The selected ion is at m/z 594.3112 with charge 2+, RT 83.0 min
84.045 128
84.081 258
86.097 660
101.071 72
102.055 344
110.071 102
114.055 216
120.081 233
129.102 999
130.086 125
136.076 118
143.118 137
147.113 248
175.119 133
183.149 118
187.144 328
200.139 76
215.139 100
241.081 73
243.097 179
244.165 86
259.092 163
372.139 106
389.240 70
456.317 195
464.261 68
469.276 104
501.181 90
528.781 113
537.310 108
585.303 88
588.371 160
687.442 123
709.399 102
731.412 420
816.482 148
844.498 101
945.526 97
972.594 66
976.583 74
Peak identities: 147.113 -> y1, 389.240 -> y3, 588.371 -> y5, 687.442 -> y6, 816.482 -> y7, 945.526 -> y8, 114.055 -> b1, 243.097 -> b2, 372.139 -> b3, 501.181 -> b4, 129.102 -> y1-18, 130.086 -> y1-17, 464.261 -> y8-18^2, 528.781 -> y9-18^2, 585.303 -> prec-18^2, 84.045 -> imm(E-18), 84.081 -> imm(K-17), 86.097 -> imm(L/I), 102.055 -> imm(E)
Best hit: [Acetyl]-AEEEVAKLEK
Match confidence: 99%
Other candidates: -
Elemental formula: C51H86N12O20 | Calculated mass: 1186.6081 Da | Error: -0.2 ppm | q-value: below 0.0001 | Measured neutral mass: 1186.608 Da | Order not shown by the fragments: A6-K7, L8-E9
Probable co-eluting peptide: TLKIPAMTIAK, charge 2, m/z 593.87; its peaks: 215.139 -> b2, 456.317 -> b4, 731.412 -> y7, 844.498 -> y8, 972.594 -> y9

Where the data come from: The study's record names Homo sapiens and Mus musculus. The peptides come from proteins digested with trypsin. The data come from Q Exactive.